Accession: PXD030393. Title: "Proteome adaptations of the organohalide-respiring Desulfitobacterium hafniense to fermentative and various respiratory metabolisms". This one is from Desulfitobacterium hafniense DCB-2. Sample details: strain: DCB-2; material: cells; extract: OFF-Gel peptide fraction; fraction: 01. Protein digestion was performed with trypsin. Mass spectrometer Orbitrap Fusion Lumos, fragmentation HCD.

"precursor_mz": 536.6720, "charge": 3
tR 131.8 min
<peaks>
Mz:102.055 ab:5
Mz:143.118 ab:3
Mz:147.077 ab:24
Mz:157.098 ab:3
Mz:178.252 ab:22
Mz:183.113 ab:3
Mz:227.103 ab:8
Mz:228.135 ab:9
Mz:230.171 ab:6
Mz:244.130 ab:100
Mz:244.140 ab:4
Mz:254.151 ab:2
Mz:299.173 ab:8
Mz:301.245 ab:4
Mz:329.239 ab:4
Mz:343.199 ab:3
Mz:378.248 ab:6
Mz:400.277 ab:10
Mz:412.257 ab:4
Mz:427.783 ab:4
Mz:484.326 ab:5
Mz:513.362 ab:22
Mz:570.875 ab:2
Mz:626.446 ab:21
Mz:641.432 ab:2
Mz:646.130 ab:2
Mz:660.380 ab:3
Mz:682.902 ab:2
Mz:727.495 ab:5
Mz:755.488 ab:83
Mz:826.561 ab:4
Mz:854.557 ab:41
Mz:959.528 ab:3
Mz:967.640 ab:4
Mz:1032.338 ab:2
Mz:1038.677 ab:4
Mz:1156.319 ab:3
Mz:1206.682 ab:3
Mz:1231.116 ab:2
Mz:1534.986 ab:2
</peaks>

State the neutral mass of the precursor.
Subtract 1.00728 from the m/z and multiply the result by 3: 1606.994 Da.

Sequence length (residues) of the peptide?
The peptide has 14 residues.

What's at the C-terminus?
Q, that is, glutamine.

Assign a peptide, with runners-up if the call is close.
(tmt)-VALLEVLAVGAVPQ
Confidence: high

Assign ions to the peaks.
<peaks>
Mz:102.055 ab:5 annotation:Imm-E
Mz:143.118 ab:3 annotation:unassigned
Mz:147.077 ab:24 annotation:y1
Mz:157.098 ab:3 annotation:internal-VG
Mz:178.252 ab:22 annotation:unassigned
Mz:183.113 ab:3 annotation:unassigned
Mz:227.103 ab:8 annotation:y2-NH3
Mz:228.135 ab:9 annotation:internal-AVG
Mz:230.171 ab:6 annotation:intact tag
Mz:244.130 ab:100 annotation:y2
Mz:244.140 ab:4 annotation:unassigned
Mz:254.151 ab:2 annotation:unassigned
Mz:299.173 ab:8 annotation:internal-AVGA
Mz:301.245 ab:4 annotation:a1
Mz:329.239 ab:4 annotation:b1
Mz:343.199 ab:3 annotation:y3
Mz:378.248 ab:6 annotation:unassigned
Mz:400.277 ab:10 annotation:b2
Mz:412.257 ab:4 annotation:unassigned
Mz:427.783 ab:4 annotation:unassigned
Mz:484.326 ab:5 annotation:unassigned
Mz:513.362 ab:22 annotation:b3
Mz:570.875 ab:2 annotation:unassigned
Mz:626.446 ab:21 annotation:b4
Mz:641.432 ab:2 annotation:unassigned
Mz:646.130 ab:2 annotation:unassigned
Mz:660.380 ab:3 annotation:unassigned
Mz:682.902 ab:2 annotation:unassigned
Mz:727.495 ab:5 annotation:a5
Mz:755.488 ab:83 annotation:b5
Mz:826.561 ab:4 annotation:a6
Mz:854.557 ab:41 annotation:b6
Mz:959.528 ab:3 annotation:unassigned
Mz:967.640 ab:4 annotation:b7
Mz:1032.338 ab:2 annotation:unassigned
Mz:1038.677 ab:4 annotation:b8
Mz:1156.319 ab:3 annotation:unassigned
Mz:1206.682 ab:3 annotation:unassigned
Mz:1231.116 ab:2 annotation:unassigned
Mz:1534.986 ab:2 annotation:unassigned
</peaks>

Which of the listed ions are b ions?
b1, b2, b3, b4, b5, b6, b7 and b8.

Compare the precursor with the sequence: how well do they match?
The calculated value is m/z 536.6693, and the resulting error is +5.0 ppm.

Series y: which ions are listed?
y1, y2 and y3.

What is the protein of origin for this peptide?
PurM-like N-terminal domain-containing protein (Dhaf_3890, B8FSB8), residues 51 to 64.